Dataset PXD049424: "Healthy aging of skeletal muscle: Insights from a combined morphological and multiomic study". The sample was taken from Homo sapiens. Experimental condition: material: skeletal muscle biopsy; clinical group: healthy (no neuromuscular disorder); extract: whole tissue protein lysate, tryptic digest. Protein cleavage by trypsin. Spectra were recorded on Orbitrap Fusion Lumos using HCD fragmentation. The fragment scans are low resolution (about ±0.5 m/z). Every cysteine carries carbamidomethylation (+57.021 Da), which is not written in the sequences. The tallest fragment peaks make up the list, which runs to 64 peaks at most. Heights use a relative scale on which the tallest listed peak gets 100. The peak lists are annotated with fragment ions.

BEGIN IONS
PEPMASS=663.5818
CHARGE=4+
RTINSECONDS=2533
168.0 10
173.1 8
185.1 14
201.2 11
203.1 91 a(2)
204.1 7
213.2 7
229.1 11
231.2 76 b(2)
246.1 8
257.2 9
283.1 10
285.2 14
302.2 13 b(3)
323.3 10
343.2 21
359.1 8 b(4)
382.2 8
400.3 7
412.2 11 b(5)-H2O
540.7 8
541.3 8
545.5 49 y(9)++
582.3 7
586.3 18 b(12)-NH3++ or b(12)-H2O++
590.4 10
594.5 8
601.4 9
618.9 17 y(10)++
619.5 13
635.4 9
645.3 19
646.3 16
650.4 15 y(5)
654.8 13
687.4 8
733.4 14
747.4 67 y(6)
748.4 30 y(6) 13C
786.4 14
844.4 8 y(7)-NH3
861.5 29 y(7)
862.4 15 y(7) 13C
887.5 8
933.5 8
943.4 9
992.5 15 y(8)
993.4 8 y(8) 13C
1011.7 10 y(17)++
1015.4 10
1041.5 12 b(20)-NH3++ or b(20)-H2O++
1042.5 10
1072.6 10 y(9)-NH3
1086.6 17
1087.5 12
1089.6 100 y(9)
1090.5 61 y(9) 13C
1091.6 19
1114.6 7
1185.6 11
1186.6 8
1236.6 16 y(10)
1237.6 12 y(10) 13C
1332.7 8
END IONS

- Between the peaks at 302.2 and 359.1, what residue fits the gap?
  The two peaks differ by 56.9; this matches glycine (G), residue mass 57.0.

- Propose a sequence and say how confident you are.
  TEAGATVTVKDDQVFPMNPPKYDK
Est. probability: 0.98

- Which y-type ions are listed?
  y5, y6, y7, y8, y9, y10 and y17.

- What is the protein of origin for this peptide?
  Myosin-1 (MYH1, P12882), residues 64 to 87.